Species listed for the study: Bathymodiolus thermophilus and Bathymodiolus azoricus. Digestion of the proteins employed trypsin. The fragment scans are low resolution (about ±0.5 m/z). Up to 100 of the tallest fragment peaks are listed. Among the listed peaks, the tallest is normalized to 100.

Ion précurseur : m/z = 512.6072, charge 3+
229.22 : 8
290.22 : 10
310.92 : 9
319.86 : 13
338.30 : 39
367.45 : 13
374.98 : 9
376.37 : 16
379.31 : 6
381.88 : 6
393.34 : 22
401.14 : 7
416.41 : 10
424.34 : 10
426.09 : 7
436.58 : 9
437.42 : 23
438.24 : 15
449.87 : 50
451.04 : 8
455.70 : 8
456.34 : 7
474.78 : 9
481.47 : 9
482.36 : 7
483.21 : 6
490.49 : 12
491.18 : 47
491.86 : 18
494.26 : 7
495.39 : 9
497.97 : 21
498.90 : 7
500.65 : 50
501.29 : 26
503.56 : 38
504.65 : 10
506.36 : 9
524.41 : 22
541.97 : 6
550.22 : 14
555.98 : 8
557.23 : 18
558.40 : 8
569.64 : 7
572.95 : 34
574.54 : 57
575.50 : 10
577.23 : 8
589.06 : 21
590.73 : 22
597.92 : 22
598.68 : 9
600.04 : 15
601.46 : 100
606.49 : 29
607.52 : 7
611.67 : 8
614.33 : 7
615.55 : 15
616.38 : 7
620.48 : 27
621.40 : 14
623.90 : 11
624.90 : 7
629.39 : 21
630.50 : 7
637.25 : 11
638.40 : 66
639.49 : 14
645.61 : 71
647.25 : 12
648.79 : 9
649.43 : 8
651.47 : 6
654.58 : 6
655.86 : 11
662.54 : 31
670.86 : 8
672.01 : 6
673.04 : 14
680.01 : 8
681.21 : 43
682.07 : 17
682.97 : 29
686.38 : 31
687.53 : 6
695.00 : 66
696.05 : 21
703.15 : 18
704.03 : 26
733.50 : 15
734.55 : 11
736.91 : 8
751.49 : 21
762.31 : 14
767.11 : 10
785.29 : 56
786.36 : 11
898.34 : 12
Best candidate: IDLSQEVLNSVYR
ID confidence: very strong
Runners-up: none
PTMs: none; Elemental formula: C67H110N18O23; Error: +0.4 ppm; Share of listed intensity explained: 23%; Precursor neutral mass: 1534.800 Da
Marked peaks:
638.40: y5+
449.87: b8++
681.21: b12++
338.30: y2+
686.38: b6+
437.42: y3+
597.92: y10++
524.41: y4+
393.34: b7++
751.49: y6+
376.37: y6++
600.04: b11++
639.49: y5+ M+1
490.49: y8++
229.22: b2+
654.58: y11++
687.53: b6+ M+1